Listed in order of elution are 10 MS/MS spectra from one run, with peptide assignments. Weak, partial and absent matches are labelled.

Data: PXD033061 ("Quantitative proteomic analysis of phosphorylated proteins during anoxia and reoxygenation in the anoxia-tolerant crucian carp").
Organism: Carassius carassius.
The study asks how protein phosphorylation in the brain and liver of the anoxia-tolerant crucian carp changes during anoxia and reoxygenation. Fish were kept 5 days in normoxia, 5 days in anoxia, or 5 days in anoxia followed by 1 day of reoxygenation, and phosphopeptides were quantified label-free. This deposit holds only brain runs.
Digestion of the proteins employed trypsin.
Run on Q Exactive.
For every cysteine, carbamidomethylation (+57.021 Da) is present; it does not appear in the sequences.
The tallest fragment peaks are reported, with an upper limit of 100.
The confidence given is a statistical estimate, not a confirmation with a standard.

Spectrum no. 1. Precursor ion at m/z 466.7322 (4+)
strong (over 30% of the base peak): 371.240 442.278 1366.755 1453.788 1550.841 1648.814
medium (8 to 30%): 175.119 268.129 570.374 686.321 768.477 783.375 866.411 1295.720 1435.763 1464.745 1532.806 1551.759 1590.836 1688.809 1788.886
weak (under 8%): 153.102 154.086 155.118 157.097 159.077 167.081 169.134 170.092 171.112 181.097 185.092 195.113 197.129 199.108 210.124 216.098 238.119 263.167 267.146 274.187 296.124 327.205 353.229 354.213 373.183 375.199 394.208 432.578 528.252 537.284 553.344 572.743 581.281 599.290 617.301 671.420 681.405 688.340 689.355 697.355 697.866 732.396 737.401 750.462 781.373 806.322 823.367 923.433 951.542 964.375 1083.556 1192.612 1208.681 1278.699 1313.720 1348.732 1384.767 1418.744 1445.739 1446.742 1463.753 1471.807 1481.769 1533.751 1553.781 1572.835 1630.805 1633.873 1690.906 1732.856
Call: GGTPSASTRNS[Phospho]PTKAPVR
Certainty: 85%
Next best: GGTPSAS[Phospho]TRNSPTKAPVR (10%)
Formula: C73H127N26O29P; Bonds covered: 11 of 17; Measured neutral mass: 1862.900 Da; Residues the ladder does not order: G1-T3, S7-S11
Peaks accounted for for the first candidate: 157.097 int PS-CO | 159.077 int GT | 167.081 int PS-H2O | 169.134 int PV-CO | 171.112 int TP-CO | 175.119 y1 | 181.097 int TP-H2O | 185.092 int PS | 197.129 int PV | 199.108 int TP | 216.098 b3 | 274.187 y2 | 327.205 y6-H2O++ | 353.229 y3-H2O | 354.213 y3-NH3 | 371.240 y3 | 442.278 y4 | 553.344 y5-NH3 | 570.374 y5 | 671.420 y6 | 688.340 y12-H2O++ | 697.355 y12++ | 750.462 y7-H2O | 768.477 y7 | 951.542 y9-H3PO4 | 1208.681 y11-H3PO4 | 1295.720 y12-H3PO4 | 1366.755 y13-H3PO4 | 1453.788 y14-H3PO4 | 1464.745 y13 | 1533.751 y14-H2O | 1550.841 y15-H3PO4 | 1551.759 y14 | 1630.805 y15-H2O | 1648.814 y15 | 1732.856 y16-NH3 | 1788.886 y17-H2O

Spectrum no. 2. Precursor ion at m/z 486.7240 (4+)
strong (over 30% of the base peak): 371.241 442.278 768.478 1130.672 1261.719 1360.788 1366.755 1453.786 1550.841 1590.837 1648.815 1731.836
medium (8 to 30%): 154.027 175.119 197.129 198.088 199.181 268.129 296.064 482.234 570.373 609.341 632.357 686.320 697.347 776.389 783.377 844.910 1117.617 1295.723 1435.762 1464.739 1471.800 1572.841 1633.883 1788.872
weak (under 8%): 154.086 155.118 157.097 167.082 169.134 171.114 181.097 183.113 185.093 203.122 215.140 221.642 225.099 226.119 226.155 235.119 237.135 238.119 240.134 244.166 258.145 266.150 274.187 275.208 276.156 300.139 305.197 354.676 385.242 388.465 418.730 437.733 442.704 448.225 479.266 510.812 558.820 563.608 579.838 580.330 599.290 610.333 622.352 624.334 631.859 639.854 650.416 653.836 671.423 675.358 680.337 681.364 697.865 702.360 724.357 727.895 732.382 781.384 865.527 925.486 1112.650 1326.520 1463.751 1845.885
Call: GGT[Phospho]PSASTRNS[Phospho]PTKAPVR
Certainty: 85%
Next best: GGT[Phospho]PSAST[Phospho]RNSPTKAPVR (10%)
Formula: C73H128N26O32P2; Bonds covered: 12 of 17; Measured neutral mass: 1942.867 Da; Residues the ladder does not order: G1-T3, T8-S11
Peaks accounted for for the first candidate: 157.097 int PS-CO | 167.082 int PS-H2O | 169.134 int PV-CO | 175.119 y1 | 185.093 int PS | 197.129 int PV | 198.088 b3-H3PO4 | 221.642 y4++ | 274.187 y2 | 296.064 b3 | 371.241 y3 | 442.278 y4 | 570.373 y5 | 653.836 y11++ | 671.423 y6 | 697.347 y12++ | 724.357 y13-NH3++ | 768.478 y7 | 776.389 y14++ | 1295.723 y12-H3PO4 | 1366.755 y13-H3PO4 | 1453.786 y14-H3PO4 | 1464.739 y13 | 1550.841 y15-H3PO4 | 1648.815 y15 | 1788.872 y17-H3PO4

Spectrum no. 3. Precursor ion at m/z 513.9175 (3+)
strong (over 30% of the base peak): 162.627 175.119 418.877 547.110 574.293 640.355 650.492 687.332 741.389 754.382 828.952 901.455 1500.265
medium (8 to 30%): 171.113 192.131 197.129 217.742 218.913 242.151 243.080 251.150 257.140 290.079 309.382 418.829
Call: no reliable match
Measured neutral mass: 1538.731 Da

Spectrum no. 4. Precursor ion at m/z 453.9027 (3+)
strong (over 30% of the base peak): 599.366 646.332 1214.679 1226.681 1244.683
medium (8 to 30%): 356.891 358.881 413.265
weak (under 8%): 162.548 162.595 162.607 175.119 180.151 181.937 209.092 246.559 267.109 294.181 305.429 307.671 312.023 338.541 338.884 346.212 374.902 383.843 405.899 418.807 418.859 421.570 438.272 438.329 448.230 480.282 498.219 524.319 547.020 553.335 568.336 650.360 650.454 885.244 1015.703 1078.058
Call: none found
Measured neutral mass: 1358.686 Da

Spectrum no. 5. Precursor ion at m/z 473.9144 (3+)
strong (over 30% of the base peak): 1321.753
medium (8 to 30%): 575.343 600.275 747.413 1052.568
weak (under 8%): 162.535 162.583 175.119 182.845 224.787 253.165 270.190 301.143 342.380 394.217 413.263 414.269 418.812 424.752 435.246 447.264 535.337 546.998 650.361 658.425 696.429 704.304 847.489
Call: LRPVS[Phospho]PDMIRR
Certainty: 90%
Formula: C57H103N20O18PS; Bonds covered: 4 of 10; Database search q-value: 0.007; Measured neutral mass: 1418.721 Da; Residues the ladder does not order: L1-R2, P3-S5, P6-D7, M8-R10
Peaks accounted for: 175.119 y1 | 253.165 b2-NH3 | 270.190 b2 | 394.217 y6++ | 535.337 b5-H3PO4 | 575.343 y4 | 747.413 b7-H3PO4 | 1052.568 y9-H3PO4

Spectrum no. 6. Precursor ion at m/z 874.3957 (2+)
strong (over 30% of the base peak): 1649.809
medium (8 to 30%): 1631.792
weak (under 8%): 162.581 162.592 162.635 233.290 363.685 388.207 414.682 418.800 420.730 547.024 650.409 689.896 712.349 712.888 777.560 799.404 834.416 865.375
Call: S[Phospho]FRLKGNLQT[Phospho]HMR
Certainty: 55%
Next best: anything else (45%)
Measured neutral mass: 1746.777 Da
Peaks accounted for: 712.349 b5 | 865.375 y6

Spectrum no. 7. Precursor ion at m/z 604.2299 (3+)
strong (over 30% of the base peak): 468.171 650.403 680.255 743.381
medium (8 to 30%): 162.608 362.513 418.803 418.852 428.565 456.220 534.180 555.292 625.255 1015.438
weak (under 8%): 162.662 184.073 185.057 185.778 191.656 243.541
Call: no peptide assigned
Measured neutral mass: 1809.668 Da

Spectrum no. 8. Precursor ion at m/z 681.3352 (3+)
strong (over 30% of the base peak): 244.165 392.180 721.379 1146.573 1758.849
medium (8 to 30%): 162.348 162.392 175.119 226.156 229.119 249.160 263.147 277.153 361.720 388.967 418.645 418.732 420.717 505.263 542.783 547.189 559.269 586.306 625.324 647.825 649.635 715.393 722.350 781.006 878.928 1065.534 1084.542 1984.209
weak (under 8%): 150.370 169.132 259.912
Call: no confident match
Measured neutral mass: 2040.984 Da

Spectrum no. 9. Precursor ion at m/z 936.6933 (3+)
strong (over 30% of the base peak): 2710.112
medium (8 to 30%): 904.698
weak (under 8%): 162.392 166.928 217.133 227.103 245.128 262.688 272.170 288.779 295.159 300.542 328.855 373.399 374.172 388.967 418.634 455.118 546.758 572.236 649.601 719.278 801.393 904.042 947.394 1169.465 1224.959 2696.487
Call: DADRNM[Oxidation]HPT[Phospho]PSEDS[Phospho]DCGYRRPR
Certainty: 20%
Next best: DADRNM[Oxidation]HPT[Phospho]PS[Phospho]EDSDCGYRRPR (15%); DADRNM[Oxidation]HPTPS[Phospho]EDS[Phospho]DCGYRRPR (10%); DADRNM[Oxidation]HPT[Phospho]PSEDSDCGY[Phospho]RRPR (5%); anything else (50%)
Measured neutral mass: 2807.058 Da
Peaks accounted for for the first candidate: 272.170 y2 | 572.236 b5 | 719.278 b6 | 904.042 p-H3PO4+++

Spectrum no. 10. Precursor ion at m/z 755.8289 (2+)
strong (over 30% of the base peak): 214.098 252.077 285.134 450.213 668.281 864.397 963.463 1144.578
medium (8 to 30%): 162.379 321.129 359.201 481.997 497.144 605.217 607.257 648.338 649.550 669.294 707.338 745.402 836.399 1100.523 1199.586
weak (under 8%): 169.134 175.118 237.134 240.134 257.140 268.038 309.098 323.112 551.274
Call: not identified
Measured neutral mass: 1509.643 Da